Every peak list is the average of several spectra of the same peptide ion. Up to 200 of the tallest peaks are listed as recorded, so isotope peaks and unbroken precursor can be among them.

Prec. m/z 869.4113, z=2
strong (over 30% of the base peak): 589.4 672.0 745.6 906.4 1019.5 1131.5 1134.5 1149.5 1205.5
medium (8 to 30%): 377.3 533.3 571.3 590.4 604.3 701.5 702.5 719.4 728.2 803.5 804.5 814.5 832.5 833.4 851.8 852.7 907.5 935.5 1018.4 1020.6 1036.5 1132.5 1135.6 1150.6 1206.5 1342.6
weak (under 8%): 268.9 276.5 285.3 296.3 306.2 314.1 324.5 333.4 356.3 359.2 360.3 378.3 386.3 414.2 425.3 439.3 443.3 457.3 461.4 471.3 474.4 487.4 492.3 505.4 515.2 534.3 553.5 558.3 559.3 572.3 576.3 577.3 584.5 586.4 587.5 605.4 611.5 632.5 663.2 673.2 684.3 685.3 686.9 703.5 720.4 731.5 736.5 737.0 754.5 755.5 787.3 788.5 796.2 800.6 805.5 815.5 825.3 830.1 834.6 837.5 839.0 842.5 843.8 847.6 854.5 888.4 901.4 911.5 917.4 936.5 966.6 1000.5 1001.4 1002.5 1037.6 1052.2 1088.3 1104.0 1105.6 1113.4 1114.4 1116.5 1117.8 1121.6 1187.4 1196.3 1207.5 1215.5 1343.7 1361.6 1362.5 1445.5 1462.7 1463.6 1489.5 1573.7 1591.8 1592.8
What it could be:
1. FTFHADICTLPDTEK (confidence 99%)
Calculated mass: 1736.8080 Da; Intensity explained: 75%; Source protein: Albumin (ALB, P02769); Residues the ladder does not order: F1-T2
Annotated peaks:
359.2 y3-18
377.3 y3
492.3 y4
515.2 b4-18
533.3 b4
534.3 b4 13C
571.3 y5-18
576.3 a5
586.4 b5-18
587.5 b5-18 13C
589.4 y5
590.4 y5 13C
604.3 b5
605.4 b5 13C
672.0 y12^2+
701.5 b6-18
702.5 y6
703.5 y6 13C
719.4 b6
720.4 b6 13C
745.6 y13^2+
803.5 y7
804.5 y7 13C
814.5 b7-18
815.5 b7-18 13C
832.5 b7
833.4 b7 13C
888.4 y8-18
906.4 y8
907.5 y8 13C
917.4 b8-18
935.5 b8
936.5 b8 13C
1002.5 y9-17
1018.4 b9-18
1019.5 y9
1020.6 y9 13C
1036.5 b9
1037.6 b9 13C
1116.5 y10-18
1131.5 b10-18
1132.5 b10-18 13C
1134.5 y10
1135.6 y10 13C
1149.5 b10
1150.6 b10 13C
1205.5 y11
1206.5 y11 13C
1342.6 y12
1361.6 b12
1362.5 b12 13C
1462.7 b13
1463.6 b13 13C
1591.8 b14
1592.8 b14 13C

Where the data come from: Sample species: Bos taurus. The method of fragmentation was CID. Fragment m/z values are accurate only to about 0.5.